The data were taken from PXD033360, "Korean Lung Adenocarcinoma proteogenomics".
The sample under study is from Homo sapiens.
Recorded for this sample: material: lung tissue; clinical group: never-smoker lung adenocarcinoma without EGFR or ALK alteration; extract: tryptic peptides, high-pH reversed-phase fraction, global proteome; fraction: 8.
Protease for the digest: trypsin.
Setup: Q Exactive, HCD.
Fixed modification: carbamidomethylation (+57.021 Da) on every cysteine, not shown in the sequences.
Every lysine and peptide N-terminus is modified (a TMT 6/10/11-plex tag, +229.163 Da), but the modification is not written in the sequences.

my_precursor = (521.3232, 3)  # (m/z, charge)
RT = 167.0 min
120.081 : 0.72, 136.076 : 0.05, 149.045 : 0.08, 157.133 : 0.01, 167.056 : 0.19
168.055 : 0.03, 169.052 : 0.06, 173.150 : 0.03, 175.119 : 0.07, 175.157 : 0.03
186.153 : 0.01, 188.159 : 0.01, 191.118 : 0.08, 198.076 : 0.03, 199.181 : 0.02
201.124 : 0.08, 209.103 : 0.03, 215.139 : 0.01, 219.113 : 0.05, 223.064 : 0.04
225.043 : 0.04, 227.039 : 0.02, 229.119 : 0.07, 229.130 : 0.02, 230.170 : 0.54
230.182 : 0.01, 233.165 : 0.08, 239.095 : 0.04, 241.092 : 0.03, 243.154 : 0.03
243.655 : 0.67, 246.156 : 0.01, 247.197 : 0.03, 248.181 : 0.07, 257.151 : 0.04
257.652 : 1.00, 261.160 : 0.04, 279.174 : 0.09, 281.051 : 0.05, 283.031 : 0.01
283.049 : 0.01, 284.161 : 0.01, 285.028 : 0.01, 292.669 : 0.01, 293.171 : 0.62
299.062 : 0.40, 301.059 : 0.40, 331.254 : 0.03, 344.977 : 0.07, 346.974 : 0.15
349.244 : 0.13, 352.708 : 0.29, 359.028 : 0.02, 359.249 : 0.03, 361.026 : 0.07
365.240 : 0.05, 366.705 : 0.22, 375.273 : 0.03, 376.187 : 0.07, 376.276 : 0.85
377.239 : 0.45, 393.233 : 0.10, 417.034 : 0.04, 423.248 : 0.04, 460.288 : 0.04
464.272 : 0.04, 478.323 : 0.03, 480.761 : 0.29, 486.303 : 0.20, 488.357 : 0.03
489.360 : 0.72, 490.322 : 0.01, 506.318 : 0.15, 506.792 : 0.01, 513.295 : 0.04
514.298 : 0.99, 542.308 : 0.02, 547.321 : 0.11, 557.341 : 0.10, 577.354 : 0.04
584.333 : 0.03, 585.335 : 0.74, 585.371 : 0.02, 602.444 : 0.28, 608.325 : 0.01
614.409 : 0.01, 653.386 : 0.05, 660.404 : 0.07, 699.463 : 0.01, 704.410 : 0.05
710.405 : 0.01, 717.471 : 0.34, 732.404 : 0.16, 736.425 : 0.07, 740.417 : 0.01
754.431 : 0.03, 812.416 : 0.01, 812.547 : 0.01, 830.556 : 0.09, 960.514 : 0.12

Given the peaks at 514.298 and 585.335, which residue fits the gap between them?
They sit 71.037 apart, and that matches alanine (A) (residue mass 71.037).

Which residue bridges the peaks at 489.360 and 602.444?
Observed 113.084, residue mass 113.084, matched to leucine or isoleucine (L/I).

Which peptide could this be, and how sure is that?
- FHAFLDLLK - near certain, 99%

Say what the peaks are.
376.276,y1
489.360,y2
602.444,y3
717.471,y4
830.556,y5
377.239,b1
514.298,b2
257.652,b2(2+)
585.335,b3
293.171,b3(2+)
732.404,b4
366.705,b4(2+)
423.248,b5(2+)
960.514,b6
480.761,b6(2+)
359.249,y1-NH3
699.463,y4-H2O
812.547,y5-H2O
349.244,a1
486.303,a2
557.341,a3
704.410,a4
191.118,internal AF-CO
201.124,internal LD-CO
209.103,internal HA
219.113,internal AF
229.119,internal LD
233.165,internal FL-CO
261.160,internal FL
376.187,internal FLD
120.081,Imm-F
230.170,whole tag